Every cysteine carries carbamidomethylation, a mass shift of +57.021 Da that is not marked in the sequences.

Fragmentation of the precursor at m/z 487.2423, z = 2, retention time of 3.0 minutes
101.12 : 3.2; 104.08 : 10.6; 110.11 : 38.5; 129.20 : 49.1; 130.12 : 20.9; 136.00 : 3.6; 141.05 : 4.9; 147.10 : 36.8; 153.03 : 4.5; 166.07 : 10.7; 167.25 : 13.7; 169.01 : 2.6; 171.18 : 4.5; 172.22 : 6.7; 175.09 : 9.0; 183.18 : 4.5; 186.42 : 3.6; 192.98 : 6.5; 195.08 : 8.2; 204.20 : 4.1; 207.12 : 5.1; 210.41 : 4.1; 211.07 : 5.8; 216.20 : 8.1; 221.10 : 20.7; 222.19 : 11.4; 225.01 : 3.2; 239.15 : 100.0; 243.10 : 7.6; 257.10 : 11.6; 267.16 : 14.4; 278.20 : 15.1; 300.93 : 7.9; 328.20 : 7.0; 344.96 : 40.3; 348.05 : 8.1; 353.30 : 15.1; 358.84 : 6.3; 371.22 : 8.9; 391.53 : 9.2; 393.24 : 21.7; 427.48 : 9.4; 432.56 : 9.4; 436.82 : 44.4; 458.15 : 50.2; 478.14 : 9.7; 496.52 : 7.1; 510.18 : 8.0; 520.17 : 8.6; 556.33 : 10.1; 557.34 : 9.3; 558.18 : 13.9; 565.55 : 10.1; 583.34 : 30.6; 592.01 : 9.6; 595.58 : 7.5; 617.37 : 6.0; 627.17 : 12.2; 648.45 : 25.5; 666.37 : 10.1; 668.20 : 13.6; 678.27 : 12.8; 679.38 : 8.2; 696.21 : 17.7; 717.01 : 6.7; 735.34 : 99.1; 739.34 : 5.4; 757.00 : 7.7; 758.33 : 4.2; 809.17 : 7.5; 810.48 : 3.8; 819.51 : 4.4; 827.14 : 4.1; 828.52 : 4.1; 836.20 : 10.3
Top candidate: THSQELMK, probability 99%
Modifications: none
Chemical formula: C40H68N12O14S
Calculated monoisotopic mass: 972.4699 Da
Mass error: +0.2 ppm
Intensity explained: 49%
Backbone bonds with an ion: 7 of 7
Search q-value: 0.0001
Precursor neutral mass: 972.470 Da
Residues whose order the peaks leave open: none
Marked peaks: 147.10 = y1 | 278.20 = y2 | 520.17 = y4 | 648.45 = y5 | 735.34 = y6 | 436.82 = y7^2 | 239.15 = b2 | 583.34 = b5 | 696.21 = b6 | 129.20 = y1-18 | 221.10 = b2-18 | 678.27 = b6-18 | 810.48 = b7-17 | 211.07 = a2 | 478.14 = parent-18^2 | 104.08 = M immonium | 110.11 = H immonium

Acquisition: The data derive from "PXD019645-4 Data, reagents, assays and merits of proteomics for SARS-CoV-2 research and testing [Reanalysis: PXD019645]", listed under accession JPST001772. The proteins underwent trypsin digestion. Acquisition instrument: Orbitrap Fusion Lumos. Fragments were measured at unit resolution, so match them within 0.5 m/z.